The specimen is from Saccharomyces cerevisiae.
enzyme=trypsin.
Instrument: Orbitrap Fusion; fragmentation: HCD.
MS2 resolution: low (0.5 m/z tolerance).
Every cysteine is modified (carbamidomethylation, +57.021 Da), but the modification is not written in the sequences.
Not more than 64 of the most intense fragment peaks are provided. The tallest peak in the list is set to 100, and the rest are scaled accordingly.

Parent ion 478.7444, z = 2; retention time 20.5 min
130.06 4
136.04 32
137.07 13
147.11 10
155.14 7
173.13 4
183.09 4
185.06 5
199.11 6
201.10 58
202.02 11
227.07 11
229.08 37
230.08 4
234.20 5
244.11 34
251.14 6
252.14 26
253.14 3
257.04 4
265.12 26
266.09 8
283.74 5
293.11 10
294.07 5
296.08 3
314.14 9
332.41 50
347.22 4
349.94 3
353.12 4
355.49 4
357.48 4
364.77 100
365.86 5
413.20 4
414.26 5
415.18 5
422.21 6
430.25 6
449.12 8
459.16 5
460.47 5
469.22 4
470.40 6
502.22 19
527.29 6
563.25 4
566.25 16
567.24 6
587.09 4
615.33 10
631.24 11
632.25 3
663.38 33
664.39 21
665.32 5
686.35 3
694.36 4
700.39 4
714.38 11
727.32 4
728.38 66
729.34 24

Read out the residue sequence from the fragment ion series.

From precursor m/z 478.7444 and charge 2+, the neutral mass comes to 955.474 Da.

Take water plus a proton (19.018) as the start and read the y series from the C-terminus:
y? 155.14: +136.12 = a gap, left open
y? 252.14: +97.00 = P
y? 415.18: +163.04 = Y
y? 502.22: +87.04 = S
y? 631.24: +129.02 = E
y? 728.38: +97.14 = P
What is left from the last y ion to MH+: 228.10 = a gap that may be D + L/I, or E + V, or M + P, or N + N (this step gives no order)

Combined: [228.10]PESYP[136.12]. These steps give only the mass of each gap.

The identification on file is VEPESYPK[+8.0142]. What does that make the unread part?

VE weighs 228.111, for the gap of 228.10.
K[+8.0142] weighs 136.109, for the gap of 136.12.
Total: 955.474 Da calculated, 955.474 Da from the precursor.

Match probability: 0.99
Ions assigned:
imm(Y)	136.04
y1	155.14
a2	201.10
b2	229.08
y2-H2O	234.20
y2	252.14
y6++	364.77
y3	415.18
y4	502.22
y5	631.24
y5 13C	632.25
y6	728.38
y6 13C	729.34